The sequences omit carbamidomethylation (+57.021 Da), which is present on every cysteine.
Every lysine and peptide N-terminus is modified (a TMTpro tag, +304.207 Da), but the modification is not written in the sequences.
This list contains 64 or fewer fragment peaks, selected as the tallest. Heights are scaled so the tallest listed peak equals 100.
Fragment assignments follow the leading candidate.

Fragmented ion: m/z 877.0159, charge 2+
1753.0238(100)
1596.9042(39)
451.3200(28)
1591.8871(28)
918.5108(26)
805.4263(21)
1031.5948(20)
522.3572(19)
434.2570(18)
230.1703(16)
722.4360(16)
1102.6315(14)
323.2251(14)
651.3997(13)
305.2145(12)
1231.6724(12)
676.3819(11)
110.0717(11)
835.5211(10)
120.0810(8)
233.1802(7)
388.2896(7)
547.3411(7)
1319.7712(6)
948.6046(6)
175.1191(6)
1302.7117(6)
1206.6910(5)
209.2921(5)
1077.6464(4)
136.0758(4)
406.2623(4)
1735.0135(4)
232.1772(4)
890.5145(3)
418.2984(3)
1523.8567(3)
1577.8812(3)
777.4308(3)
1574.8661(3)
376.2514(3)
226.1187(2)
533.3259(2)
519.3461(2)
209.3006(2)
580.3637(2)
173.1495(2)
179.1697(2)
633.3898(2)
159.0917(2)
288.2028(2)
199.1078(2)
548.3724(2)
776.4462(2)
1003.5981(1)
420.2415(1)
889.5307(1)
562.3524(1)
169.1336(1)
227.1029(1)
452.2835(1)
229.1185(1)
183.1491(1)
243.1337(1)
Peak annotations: 451.3200 [y1 +K] | 522.3572 [y2 +A] | 651.3997 [y3 +E] | 722.4360 [y4 +A] | 835.5211 [y5 +L] | 948.6046 [y6 +L] | 1077.6464 [y7 +E] | 1206.6910 [y8 +E] | 1319.7712 [y9 +I] | 434.2570 [b1 +E] | 547.3411 [b2 +I] | 676.3819 [b3 +E] | 805.4263 [b4 +E] | 918.5108 [b5 +L] | 1031.5948 [b6 +L] | 1102.6315 [b7 +A] | 1231.6724 [b8 +E] | 1302.7117 [b9 +A] | 633.3898 [y3-H2O] | 406.2623 [a1] | 519.3461 [a2] | 777.4308 [a4] | 890.5145 [a5] | 1003.5981 [a6] | 1753.0238 [precursor] | 243.1337 [int IE] | 305.2145 [intact tag]
Leading candidate: EIEELLAEAK
Confidence in the match: 99%
Runners-up: none close
Modified residues: only the fixed ones
Chemical formula: C66[13C]14H135N13[15N]4O25
Calculated mass: 1752.0166 Da
Precursor mass error: +0.4 ppm
Matched intensity: 65%
Bond coverage: 9 of 9
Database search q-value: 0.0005
Protein: BTB/POZ domain-containing adapter for CUL3-mediated RhoA degradation protein 3 (KCTD10, A0A9F2R9J9)
Protein positions: 101-110
Protein's organism: Python bivittatus

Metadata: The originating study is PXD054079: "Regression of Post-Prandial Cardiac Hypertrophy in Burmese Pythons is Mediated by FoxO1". The sample analysed here came from Python bivittatus. Experimental condition: material: heart ventricle tissue; mixed: pooled feeding timepoints (TMT multiplex). Enzyme: trypsin. Instrument = Q Exactive HF-X. Fragments with a clear isotope pattern were recalculated as singly charged ions.